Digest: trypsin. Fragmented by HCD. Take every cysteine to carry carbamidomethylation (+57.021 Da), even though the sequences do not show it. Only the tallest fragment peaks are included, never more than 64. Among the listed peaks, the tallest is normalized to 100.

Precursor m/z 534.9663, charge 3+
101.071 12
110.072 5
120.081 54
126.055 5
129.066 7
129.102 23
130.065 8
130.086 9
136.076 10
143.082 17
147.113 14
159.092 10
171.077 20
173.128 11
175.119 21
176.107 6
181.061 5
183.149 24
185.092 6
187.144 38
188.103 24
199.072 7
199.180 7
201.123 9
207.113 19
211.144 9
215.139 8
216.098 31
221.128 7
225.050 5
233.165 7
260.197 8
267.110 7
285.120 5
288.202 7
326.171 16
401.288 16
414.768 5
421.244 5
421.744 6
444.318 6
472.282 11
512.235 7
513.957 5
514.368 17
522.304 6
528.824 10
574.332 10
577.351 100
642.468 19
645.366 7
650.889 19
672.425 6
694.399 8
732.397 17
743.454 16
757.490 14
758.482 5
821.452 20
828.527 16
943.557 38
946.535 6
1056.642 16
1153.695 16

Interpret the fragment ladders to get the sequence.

The precursor m/z of 534.9663 at charge 3+ translates to a neutral mass of 1601.877 Da.

y series, read from the C-terminus, starting from water plus a proton (19.018):
y1 175.119: +156.101 = R
y2 288.202: +113.083 = L/I
y3 401.288: +113.086 = L/I
y4 514.368: +113.080 = L/I
y5 642.468: +128.100 = K
y6 757.490: +115.022 = D
y7 828.527: +71.037 = A
y8 943.557: +115.030 = D
y9 1056.642: +113.085 = L/I
y10 1153.695: +97.053 = P
Subtracting the last y ion from MH+: 449.19 = residues left unassigned

Result: <gap 449.19>PLDADKLLLR, incomplete where a mass is shown. L is written for L/I.

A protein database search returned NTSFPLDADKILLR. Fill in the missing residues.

449.19 = NTSF (calculated 449.191)
The whole peptide comes to 1601.878 Da, against 1601.877 measured.

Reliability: 99%
Labelled peaks: imm(F) at 120.081; y1 at 175.119; internal PL-CO at 183.149; a2 at 188.103; b2-NH3 at 199.072; internal PL at 211.144; b2 at 216.098; b3-H2O at 285.120; y2 at 288.202; internal PLD at 326.171; y3 at 401.288; y7++ at 414.768; y8++ at 472.282; internal PLDAD at 512.235; y4 at 514.368; y9++ at 528.824; y10++ at 577.351; y5 at 642.468; y11++ at 650.889; y12++ at 694.399; y6 at 757.490; y7 at 828.527; y8 at 943.557; y9 at 1056.642; y10 at 1153.695